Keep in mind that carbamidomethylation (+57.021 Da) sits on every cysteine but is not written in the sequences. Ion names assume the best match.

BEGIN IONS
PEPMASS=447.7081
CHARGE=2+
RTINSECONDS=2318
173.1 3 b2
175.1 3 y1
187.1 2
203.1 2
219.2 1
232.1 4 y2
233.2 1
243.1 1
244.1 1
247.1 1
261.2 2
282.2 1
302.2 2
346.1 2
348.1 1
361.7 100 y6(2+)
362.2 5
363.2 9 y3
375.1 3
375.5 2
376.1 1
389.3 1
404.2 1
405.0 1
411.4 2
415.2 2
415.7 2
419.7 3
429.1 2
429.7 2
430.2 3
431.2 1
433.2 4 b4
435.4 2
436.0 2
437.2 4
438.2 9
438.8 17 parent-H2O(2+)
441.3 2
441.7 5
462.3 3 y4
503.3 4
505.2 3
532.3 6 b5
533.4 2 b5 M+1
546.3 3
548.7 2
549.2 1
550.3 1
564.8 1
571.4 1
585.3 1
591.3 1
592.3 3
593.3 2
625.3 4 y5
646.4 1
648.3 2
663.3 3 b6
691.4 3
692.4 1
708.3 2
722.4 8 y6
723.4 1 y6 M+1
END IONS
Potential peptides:
1. GDPYVMGR 0.99
PTMs: none
Mass error: -5.5 ppm
Bond coverage: 6 of 7
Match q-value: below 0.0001
Species: Prymnesium parvum
Measured neutral mass: 893.402 Da

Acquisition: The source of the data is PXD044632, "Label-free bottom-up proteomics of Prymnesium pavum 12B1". The sample is from Prymnesium parvum. Enzyme: trypsin. These are CID spectra acquired on Orbitrap Fusion. Expect fragment mass errors of up to 0.5 m/z.